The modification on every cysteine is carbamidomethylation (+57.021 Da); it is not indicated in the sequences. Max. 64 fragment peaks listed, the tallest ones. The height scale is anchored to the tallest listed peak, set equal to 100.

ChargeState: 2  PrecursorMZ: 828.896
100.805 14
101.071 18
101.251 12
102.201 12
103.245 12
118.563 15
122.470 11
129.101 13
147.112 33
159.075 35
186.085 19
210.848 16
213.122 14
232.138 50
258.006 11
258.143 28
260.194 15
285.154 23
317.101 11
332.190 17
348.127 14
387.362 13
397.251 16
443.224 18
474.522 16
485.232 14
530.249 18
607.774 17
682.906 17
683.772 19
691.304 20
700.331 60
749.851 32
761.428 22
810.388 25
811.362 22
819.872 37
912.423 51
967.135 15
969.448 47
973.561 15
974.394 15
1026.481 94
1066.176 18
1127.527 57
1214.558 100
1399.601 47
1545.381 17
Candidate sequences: {"SAVGQSTGGPDSSEHLK": 0.99}
Formula: C67H109N21O28
Calculated monoisotopic mass: 1655.7751 Da
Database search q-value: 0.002
Order not shown by the fragments: S1-A2, G4-Q5, P10-E14
Peaks accounted for: imm Q = 101.071, y1-18 = 129.101, y1 = 147.112, b2 = 159.075, internal GQ = 186.085, b3 = 258.143, y2 = 260.194, internal VGQ = 285.154, y3 = 397.251, b5 = 443.224, y9^2 = 485.232, b6 = 530.249, y12^2 = 607.774, y14-18^2 = 691.304, y14^2 = 700.331, y15^2 = 749.851, parent-18^2 = 819.872, y8 = 912.423, y9 = 969.448, y10 = 1026.481, y11 = 1127.527, y12 = 1214.558

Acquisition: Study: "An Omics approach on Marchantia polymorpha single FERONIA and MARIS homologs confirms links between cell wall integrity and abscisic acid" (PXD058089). The analysed material came from Marchantia polymorpha. Sample details: run type: fraction series; material: thallus with rhizoids; pooled conditions: Tak-1, Tak-2, Mpfer-1, Mpmri-1; extract: strong cation exchange fractionation; fraction: SCX fraction 5. Cleaved with trypsin. Spectra from Q Exactive Plus, fragmentation method HCD.